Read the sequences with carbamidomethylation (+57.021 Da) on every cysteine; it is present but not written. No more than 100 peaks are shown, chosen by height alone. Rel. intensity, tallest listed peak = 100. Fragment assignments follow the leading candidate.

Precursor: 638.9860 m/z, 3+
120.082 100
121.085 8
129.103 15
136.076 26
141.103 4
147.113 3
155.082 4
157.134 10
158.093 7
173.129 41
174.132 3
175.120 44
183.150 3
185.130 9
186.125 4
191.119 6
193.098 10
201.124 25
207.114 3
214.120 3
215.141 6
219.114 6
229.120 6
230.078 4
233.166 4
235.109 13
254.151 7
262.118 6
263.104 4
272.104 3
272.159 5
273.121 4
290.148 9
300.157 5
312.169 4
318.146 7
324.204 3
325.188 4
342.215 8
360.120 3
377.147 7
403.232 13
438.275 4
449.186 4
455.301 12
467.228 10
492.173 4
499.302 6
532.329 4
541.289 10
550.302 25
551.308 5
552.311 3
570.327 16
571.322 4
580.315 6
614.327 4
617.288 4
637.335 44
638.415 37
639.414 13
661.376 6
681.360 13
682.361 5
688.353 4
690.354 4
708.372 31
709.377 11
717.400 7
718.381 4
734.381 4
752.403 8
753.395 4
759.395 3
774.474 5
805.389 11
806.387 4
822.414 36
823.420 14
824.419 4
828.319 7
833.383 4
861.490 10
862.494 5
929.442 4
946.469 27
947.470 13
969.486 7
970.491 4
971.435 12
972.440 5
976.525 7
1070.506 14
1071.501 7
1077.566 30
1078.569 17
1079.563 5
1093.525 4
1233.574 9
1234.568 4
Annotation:
- immonium F, 120.082
- immonium F M+1, 121.085
- y(1)-NH3, 158.093
- y(1), 175.120
- int(NV-CO), 186.125
- int(LD-CO), 201.124
- int(SF-CO), 207.114
- int(NV), 214.120
- int(LD), 229.120
- int(ND), 230.078
- int(SF), 235.109
- int(FN), 262.118
- int(DF), 263.104
- y(2)-NH3, 273.121
- y(2), 290.148
- b(3)-H2O, 324.204
- b(3)-NH3, 325.188
- b(3), 342.215
- int(DFN), 377.147
- y(3), 403.232
- b(4)-NH3, 438.275
- b(4), 455.301
- int(DFND), 492.173
- y(4), 550.302
- y(4) M+1, 551.308
- y(4) M+2, 552.311
- b(5), 570.327
- y(5), 637.335
- y(6), 708.372
- y(6) M+1, 709.377
- b(6), 717.400
- y(7)-NH3, 805.389
- y(7)-NH3 M+1, 806.387
- y(7), 822.414
- y(7) M+1, 823.420
- y(7) M+2, 824.419
- b(8)-NH3, 929.442
- b(8), 946.469
- b(8) M+1, 947.470
- y(8), 969.486
- y(8) M+1, 970.491
Proposed sequence: KNVLDFNDFNASFLDR
Reliability: very high, 99%
Mods: none; Chemical formula: C86H127N23O27; Theoretical neutral mass: 1913.9272 Da; Intensity explained: 54%; Cleavages seen: 12 of 15; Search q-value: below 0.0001; Order not shown by the fragments: K1-V3, N7-D8

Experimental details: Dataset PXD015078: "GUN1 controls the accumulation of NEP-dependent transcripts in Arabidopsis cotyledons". The sample derives from Arabidopsis thaliana. Recorded for this sample: strain: Col-0; genotype: wild type; material: seedlings (cotyledons); treatment: none (no lincomycin); time: 6 days after sowing; extract: soluble protein fraction. The proteins underwent trypsin digestion. The peptides were measured on Q Exactive.